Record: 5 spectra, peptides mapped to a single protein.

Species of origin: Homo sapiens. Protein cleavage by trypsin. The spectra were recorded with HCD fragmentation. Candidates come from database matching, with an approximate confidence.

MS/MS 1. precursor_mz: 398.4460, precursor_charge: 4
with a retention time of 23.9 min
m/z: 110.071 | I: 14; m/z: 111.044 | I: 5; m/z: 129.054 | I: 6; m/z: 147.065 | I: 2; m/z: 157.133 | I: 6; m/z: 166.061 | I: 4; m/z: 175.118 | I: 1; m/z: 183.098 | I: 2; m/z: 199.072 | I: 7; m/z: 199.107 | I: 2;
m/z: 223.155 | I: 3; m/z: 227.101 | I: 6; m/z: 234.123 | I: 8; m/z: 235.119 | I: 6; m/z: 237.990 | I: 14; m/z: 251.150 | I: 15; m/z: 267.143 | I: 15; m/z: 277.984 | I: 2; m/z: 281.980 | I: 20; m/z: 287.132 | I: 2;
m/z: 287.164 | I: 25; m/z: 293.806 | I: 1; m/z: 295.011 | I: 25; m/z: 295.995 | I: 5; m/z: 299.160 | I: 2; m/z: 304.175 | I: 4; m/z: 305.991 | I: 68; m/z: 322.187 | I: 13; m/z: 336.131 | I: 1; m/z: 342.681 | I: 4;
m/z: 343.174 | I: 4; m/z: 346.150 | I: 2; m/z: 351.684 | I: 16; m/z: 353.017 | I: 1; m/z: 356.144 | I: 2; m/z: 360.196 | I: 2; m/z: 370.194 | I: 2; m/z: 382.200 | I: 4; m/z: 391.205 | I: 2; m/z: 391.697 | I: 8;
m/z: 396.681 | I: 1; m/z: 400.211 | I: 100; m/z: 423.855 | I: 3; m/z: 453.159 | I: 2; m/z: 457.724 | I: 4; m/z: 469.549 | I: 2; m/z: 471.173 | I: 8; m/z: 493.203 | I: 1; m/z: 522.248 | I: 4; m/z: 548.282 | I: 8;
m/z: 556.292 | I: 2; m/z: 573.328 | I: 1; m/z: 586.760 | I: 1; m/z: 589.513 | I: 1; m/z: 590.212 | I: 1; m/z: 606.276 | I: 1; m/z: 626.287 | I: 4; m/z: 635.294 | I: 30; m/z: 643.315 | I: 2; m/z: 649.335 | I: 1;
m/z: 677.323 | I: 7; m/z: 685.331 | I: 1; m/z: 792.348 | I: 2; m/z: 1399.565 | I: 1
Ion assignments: {"175.118": "y1", "360.196": "y3", "573.328": "y5", "287.164": "y5^2", "351.684": "y6^2", "400.211": "y7^2", "267.143": "y7^3", "457.724": "y8^2", "522.248": "y9^2", "586.760": "y10^2", "635.294": "y11^2", "469.549": "y12^3", "322.187": "b3", "548.282": "b5", "677.323": "b6", "792.348": "b7", "396.681": "b7^2", "343.174": "y3-NH3", "556.292": "y5-NH3", "685.331": "y6-NH3", "342.681": "y6-H2O^2", "391.205": "y7-H2O^2", "391.697": "y7-NH3^2", "626.287": "y11-H2O^2", "304.175": "b3-H2O", "157.133": "a2", "199.107": "int. PE-CO", "223.155": "int. LH-CO", "227.101": "int. PE", "235.119": "int. HP", "251.150": "int. LH", "356.144": "int. PEE", "471.173": "int. PEED", "493.203": "int. HPEE", "110.071": "imm(H)"}
Proposed peptide: ALHPEEDPEGRQGR - very strong

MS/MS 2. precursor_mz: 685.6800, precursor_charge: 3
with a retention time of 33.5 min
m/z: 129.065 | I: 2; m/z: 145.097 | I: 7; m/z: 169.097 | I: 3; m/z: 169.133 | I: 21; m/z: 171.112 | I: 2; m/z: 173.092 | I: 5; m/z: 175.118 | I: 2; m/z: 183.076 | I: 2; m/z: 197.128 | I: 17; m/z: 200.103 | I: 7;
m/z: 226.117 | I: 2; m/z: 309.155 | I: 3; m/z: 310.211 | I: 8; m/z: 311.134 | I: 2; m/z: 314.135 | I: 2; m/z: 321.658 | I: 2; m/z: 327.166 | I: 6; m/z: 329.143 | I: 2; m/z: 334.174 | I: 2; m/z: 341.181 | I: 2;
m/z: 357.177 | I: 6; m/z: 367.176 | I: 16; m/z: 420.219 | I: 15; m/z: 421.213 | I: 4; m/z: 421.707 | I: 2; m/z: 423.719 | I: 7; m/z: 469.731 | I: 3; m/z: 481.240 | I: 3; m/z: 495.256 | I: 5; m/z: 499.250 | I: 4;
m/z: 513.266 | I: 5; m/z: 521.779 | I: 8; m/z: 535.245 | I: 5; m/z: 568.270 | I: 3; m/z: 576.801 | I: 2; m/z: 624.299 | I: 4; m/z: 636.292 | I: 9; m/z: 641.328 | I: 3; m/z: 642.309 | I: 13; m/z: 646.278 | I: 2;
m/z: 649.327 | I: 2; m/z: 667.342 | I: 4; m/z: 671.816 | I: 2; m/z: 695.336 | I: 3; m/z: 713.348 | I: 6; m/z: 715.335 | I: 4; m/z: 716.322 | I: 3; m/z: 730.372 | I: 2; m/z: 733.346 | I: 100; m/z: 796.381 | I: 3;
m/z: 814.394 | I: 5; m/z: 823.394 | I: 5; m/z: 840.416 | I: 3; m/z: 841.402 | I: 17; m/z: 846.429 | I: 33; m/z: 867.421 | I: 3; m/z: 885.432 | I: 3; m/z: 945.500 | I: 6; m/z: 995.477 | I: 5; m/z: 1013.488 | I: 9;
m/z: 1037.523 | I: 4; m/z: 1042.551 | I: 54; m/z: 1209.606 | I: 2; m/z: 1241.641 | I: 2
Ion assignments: {"175.118": "y1", "420.219": "y4", "535.245": "y5", "636.292": "y6", "733.346": "y7", "367.176": "y7^2", "846.429": "y8", "423.719": "y8^2", "945.500": "y9", "1042.551": "y10", "521.779": "y10^2", "1241.641": "y12", "173.092": "b2", "341.181": "b4", "499.250": "b6", "814.394": "b9", "885.432": "b10", "1013.488": "b11", "1209.606": "b13", "715.335": "y7-H2O", "716.322": "y7-NH3", "513.266": "y10-NH3^2", "576.801": "y11-H2O^2", "481.240": "b6-H2O", "568.270": "b7-H2O", "667.342": "b8-H2O", "796.381": "b9-H2O", "867.421": "b10-H2O", "995.477": "b11-H2O", "145.097": "a2", "129.065": "int. AG", "169.097": "int. AP", "169.133": "int. PV-CO", "197.128": "int. PV", "200.103": "int. AQ", "226.117": "int. QP", "310.211": "int. PVL", "314.135": "int. PTD", "327.166": "int. PAGT", "329.143": "int. Q[+0.9840]AQ"}
Proposed peptide: TAPAGTSVQ[+0.9840]AQPVLPTDSASR - very strong

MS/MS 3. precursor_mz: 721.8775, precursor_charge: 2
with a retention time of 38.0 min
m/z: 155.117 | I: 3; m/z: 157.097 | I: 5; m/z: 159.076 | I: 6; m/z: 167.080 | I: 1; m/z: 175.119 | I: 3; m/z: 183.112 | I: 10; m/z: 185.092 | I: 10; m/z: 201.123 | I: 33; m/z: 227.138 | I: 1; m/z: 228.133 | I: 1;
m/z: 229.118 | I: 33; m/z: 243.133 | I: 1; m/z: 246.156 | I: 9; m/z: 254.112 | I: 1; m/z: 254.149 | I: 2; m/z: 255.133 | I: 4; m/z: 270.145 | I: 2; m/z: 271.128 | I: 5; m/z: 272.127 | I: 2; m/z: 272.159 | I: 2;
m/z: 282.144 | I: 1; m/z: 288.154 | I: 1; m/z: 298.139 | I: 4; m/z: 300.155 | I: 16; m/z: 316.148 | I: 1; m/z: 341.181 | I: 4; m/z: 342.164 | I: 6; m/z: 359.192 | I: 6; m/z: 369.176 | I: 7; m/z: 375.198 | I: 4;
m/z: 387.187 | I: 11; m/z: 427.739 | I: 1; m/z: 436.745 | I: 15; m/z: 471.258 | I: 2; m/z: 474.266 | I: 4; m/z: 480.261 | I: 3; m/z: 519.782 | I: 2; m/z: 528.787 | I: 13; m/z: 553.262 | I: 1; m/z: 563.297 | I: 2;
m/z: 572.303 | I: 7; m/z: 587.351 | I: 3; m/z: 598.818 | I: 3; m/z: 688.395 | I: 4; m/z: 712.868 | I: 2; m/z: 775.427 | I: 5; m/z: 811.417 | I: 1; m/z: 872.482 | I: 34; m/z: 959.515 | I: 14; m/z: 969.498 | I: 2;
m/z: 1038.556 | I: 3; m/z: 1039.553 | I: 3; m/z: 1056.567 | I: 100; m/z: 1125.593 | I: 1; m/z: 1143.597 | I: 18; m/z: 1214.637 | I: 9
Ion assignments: {"175.119": "y1", "246.156": "y2", "375.198": "y3", "474.266": "y4", "587.351": "y5", "688.395": "y6", "775.427": "y7", "872.482": "y8", "436.745": "y8^2", "959.515": "y9", "480.261": "y9^2", "1056.567": "y10", "528.787": "y10^2", "1143.597": "y11", "572.303": "y11^2", "1214.637": "y12", "229.118": "b2", "300.155": "b3", "387.187": "b4", "427.739": "y8-H2O^2", "471.258": "y9-H2O^2", "1038.556": "y10-H2O", "519.782": "y10-H2O^2", "1125.593": "y11-H2O", "563.297": "y11-H2O^2", "598.818": "y12-H2O^2", "282.144": "b3-H2O", "369.176": "b4-H2O", "553.262": "b6-H2O", "201.123": "a2", "272.159": "a3", "359.192": "a4", "712.868": "precursor-H2O^2", "157.097": "int. SP-CO", "159.076": "int. AS", "167.080": "int. SP-H2O", "185.092": "int. SP", "1039.553": "y10-H2O+i"}
Proposed peptide: N[+0.9840]LASPSPSTLVEAR - very strong

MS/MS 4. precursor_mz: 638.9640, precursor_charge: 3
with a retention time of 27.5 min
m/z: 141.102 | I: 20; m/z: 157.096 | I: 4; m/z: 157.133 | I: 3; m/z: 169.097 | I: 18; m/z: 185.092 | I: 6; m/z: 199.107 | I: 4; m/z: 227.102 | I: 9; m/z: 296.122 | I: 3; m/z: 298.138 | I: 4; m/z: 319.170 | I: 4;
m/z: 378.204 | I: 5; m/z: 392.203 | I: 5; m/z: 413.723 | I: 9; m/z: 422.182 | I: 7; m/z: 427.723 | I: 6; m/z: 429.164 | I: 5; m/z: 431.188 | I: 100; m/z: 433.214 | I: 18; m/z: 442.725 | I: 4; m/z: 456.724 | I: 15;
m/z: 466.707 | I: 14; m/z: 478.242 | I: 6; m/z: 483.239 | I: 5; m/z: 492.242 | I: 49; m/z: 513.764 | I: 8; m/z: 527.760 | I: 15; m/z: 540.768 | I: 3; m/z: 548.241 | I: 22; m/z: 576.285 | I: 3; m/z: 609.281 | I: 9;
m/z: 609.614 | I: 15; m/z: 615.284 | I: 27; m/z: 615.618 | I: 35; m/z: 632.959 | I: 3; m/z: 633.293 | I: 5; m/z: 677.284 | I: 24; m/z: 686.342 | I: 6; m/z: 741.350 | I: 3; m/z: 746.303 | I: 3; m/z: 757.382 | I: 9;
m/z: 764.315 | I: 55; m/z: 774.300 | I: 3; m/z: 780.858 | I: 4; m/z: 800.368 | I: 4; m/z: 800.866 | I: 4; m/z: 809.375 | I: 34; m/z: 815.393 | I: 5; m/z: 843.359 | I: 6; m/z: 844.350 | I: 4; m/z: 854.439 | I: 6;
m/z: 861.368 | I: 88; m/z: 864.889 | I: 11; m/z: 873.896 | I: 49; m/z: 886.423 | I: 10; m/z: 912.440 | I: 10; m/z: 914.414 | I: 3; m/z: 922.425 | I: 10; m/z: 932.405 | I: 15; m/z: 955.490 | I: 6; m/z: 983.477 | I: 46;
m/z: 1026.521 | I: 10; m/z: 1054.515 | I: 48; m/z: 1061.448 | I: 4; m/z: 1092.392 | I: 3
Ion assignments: {"319.170": "y3", "433.214": "y4", "548.241": "y5", "677.284": "y6", "764.315": "y7", "861.368": "y8", "431.188": "y8^2", "932.405": "y9", "466.707": "y9^2", "1061.448": "y10", "780.858": "y14^2", "809.375": "y15^2", "873.896": "y16^2", "922.425": "y17^2", "615.284": "y17^3", "169.097": "b2", "298.138": "b3", "741.350": "b7", "854.439": "b8", "427.723": "b8^2", "983.477": "b9", "492.242": "b9^2", "1054.515": "b10", "527.760": "b10^2", "576.285": "b11^2", "746.303": "y7-H2O", "843.359": "y8-H2O", "422.182": "y8-H2O^2", "800.368": "y15-H2O^2", "800.866": "y15-NH3^2", "864.889": "y16-H2O^2", "483.239": "b9-H2O^2", "141.102": "a2", "1026.521": "a10", "632.959": "precursor-H2O^3", "633.293": "precursor-NH3^3", "157.096": "int. PS-CO", "185.092": "int. PS", "199.107": "int. PE-CO", "227.102": "int. PE", "429.164": "int. PSED", "615.618": "y17^3+i"}
Proposed peptide: APEGTRELEAPSEDNSGR - very strong

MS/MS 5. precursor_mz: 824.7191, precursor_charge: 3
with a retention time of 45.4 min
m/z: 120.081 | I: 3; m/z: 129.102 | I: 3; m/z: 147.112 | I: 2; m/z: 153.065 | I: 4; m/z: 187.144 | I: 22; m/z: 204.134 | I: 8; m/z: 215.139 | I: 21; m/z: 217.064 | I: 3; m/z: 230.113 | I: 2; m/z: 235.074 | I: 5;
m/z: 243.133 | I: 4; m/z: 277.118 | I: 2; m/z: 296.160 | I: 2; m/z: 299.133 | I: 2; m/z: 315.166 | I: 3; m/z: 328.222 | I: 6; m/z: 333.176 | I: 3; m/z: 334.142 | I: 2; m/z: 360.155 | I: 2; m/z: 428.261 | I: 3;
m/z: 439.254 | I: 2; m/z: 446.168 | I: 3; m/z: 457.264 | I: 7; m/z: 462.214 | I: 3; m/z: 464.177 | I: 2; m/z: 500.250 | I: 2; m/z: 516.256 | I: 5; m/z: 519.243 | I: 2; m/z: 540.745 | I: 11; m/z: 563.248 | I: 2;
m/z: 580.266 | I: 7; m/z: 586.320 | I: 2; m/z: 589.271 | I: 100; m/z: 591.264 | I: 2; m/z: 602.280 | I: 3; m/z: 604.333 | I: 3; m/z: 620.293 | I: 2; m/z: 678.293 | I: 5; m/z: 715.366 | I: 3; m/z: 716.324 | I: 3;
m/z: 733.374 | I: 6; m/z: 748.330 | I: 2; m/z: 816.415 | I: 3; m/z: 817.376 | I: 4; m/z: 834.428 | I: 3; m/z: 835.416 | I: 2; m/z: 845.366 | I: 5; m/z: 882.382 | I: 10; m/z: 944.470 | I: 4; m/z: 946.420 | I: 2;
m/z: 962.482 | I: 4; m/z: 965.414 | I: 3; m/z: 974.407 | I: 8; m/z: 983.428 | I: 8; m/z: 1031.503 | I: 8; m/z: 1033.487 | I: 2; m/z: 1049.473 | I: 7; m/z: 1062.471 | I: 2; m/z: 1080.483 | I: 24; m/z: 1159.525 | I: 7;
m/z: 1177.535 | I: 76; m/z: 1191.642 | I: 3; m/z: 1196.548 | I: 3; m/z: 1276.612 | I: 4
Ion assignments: {"147.112": "y1", "204.134": "y2", "333.176": "y3", "462.214": "y4", "591.264": "y5", "678.293": "y6", "882.382": "y8", "983.428": "y9", "1080.483": "y10", "540.745": "y10^2", "1177.535": "y11", "589.271": "y11^2", "1276.612": "y12", "215.139": "b2", "328.222": "b3", "457.264": "b4", "604.333": "b5", "733.374": "b6", "834.428": "b7", "962.482": "b8", "1196.548": "b10", "129.102": "y1-H2O", "315.166": "y3-H2O", "965.414": "y9-H2O", "1062.471": "y10-H2O", "1159.525": "y11-H2O", "580.266": "y11-H2O^2", "439.254": "b4-H2O", "586.320": "b5-H2O", "715.366": "b6-H2O", "816.415": "b7-H2O", "944.470": "b8-H2O", "1031.503": "b9-H2O", "187.144": "a2", "217.064": "int. SM[+15.9949]-H2O", "230.113": "int. TQ", "235.074": "int. SM[+15.9949]", "243.133": "int. LE", "277.118": "int. EF", "296.160": "int. PPT", "334.142": "int. SM[+15.9949]V", "464.177": "int. TQSM[+15.9949]", "500.250": "int. PPTGF", "519.243": "int. LEFE", "120.081": "imm(F)"}
Proposed peptide: TLLEFETQSM[+15.9949]VPPTGFSEEEGK - very strong

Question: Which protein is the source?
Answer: Brevican core protein (BCAN, Q96GW7).

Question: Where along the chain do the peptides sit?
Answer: TLLEFETQSMVPPTGFSEEEGK (430-451), NLASPSPSTLVEAR (550-563), APEGTRELEAPSEDNSGR (600-617), TAPAGTSVQAQPVLPTDSASR (618-638), ALHPEEDPEGRQGR (879-892).

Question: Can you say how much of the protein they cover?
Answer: 10% (89 of 911 residues).